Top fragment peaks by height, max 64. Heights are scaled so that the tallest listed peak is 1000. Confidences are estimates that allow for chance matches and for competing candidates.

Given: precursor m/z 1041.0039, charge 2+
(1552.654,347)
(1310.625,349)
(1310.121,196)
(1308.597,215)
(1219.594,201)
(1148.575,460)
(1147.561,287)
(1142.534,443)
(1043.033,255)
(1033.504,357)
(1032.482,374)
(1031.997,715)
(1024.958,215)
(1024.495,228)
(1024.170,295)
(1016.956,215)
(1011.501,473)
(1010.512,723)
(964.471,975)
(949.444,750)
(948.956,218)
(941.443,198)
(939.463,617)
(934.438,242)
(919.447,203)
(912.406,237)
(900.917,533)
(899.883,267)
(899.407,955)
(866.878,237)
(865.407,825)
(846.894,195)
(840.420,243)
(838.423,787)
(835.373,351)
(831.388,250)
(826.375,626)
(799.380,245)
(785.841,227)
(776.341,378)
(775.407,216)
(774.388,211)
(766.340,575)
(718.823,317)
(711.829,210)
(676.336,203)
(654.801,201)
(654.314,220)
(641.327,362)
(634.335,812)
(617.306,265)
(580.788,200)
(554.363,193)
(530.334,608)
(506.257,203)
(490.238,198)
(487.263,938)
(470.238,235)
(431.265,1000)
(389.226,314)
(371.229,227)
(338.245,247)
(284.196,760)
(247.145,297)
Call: ALVFVDEC[Carbamidomethyl]HATGFFGPTGR 0.99
PTMs: carbamidomethylation on C8
Molecular formula: C94H137N25O27S
Precursor mass error: +4.6 ppm
Bond coverage: 13 of 18
Order not shown by the fragments: A1-L2, G12-F13, P16-R19
Annotated peaks: 247.15 [internal-VF], 284.20 [b3], 431.27 [b4], 470.24 [y9^2+], 487.26 [y5], 530.33 [b5], 617.31 [y6-17], 634.34 [y6], 654.31 [y12^2+], 718.82 [y13^2+], 776.34 [y14^2+], 826.38 [b15^2+], 838.42 [y8], 899.41 [y16^2+], 934.44 [b8], 939.46 [y9], 948.96 [y17^2+], 1010.51 [y10], 1032.00 [precursor-18^2+], 1032.48 [precursor-17^2+], 1142.53 [b10], 1147.56 [y11]

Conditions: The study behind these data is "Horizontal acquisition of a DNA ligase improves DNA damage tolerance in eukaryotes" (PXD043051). This one is from Adineta vaga. The sample: material: whole animal soluble protein extract. Proteolysis: trypsin. Measurements were performed with timsTOF Pro as the instrument.